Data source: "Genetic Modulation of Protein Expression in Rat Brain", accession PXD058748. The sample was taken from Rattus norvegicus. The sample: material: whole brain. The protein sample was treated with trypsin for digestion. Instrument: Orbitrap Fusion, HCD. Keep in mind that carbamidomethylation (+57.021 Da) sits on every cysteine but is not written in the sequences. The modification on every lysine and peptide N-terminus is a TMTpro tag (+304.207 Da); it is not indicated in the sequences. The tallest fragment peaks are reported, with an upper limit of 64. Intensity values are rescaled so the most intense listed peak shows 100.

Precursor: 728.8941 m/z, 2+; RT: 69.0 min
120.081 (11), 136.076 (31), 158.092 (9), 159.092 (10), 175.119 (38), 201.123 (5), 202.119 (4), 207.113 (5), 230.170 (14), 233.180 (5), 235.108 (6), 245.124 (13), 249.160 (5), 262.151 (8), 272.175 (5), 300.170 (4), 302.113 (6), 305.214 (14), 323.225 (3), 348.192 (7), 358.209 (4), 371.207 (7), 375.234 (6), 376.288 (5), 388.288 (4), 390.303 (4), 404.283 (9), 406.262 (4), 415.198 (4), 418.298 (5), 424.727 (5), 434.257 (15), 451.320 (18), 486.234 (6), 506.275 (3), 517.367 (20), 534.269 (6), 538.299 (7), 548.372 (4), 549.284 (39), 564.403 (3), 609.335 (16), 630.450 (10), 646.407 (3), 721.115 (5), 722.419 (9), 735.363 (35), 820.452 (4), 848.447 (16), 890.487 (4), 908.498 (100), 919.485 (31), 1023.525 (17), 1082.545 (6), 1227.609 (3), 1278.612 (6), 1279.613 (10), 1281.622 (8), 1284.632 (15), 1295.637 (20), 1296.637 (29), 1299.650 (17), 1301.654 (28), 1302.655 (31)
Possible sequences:
* EDWIAYISR (0.99)
Mods: only the fixed ones | Theoretical neutral mass: 1455.7683 Da | Share of listed intensity explained: 62% | Cleavages seen: 8 of 8 | Protein: non-specific serine/threonine protein kinase (Map4k4, A0A0G2K7W4) | Residues: 127-135 | Measured neutral mass: 1455.774 Da | Residues whose order the peaks leave open: none
Annotated peaks: {"136.076": "Imm-Y", "158.092": "y1-17", "159.092": "Imm-W", "175.119": "y1", "201.123": "IS internal", "207.113": "AY-28 internal", "235.108": "AY internal", "245.124": "y2-17", "262.151": "y2", "272.175": "WI-28 internal", "300.170": "WI internal", "302.113": "DW internal", "305.214": "intact tag", "348.192": "IAY internal", "358.209": "y3-17", "371.207": "WIA internal", "375.234": "y3", "406.262": "a1", "415.198": "DWI internal", "434.257": "b1", "486.234": "DWIA internal", "534.269": "WIAY internal", "538.299": "y4", "549.284": "b2", "609.335": "y5", "722.419": "y6", "735.363": "b3", "820.452": "a4", "848.447": "b4", "890.487": "y7-18", "908.498": "y7", "919.485": "b5", "1023.525": "y8", "1082.545": "b6"}